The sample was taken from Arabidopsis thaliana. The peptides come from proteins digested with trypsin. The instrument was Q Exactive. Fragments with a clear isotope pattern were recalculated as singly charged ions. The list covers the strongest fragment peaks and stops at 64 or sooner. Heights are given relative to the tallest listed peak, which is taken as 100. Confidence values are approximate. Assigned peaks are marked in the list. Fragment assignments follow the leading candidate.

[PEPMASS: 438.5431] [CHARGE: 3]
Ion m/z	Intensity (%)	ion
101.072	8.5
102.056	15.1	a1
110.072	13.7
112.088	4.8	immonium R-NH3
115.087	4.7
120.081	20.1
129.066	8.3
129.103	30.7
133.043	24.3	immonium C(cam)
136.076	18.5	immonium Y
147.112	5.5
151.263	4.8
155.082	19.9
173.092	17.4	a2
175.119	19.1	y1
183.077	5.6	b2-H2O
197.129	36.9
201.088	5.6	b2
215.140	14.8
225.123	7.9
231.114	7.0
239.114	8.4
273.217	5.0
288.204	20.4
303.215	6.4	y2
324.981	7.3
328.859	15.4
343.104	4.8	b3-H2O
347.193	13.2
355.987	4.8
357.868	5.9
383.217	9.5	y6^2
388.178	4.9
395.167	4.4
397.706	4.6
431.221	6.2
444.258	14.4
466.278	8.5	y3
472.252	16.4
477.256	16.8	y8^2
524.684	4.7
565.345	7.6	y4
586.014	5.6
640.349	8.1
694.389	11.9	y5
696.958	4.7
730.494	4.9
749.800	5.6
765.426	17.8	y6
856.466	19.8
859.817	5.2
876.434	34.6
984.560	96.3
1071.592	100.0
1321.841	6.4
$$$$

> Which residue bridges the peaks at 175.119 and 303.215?
A gap of 128.096 fits lysine (K), residue mass 128.095.

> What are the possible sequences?
EAC(+57.02)STAEVYKR (secure, 99%)

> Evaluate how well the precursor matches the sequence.
The deviation from the calculated m/z of 438.5433 is -0.5 ppm.

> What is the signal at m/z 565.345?
m/z 565.345 is assigned as y4, that is, the last 4 residues (VYKR), charge 1+.

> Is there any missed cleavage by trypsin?
Uncut after K10; total 1.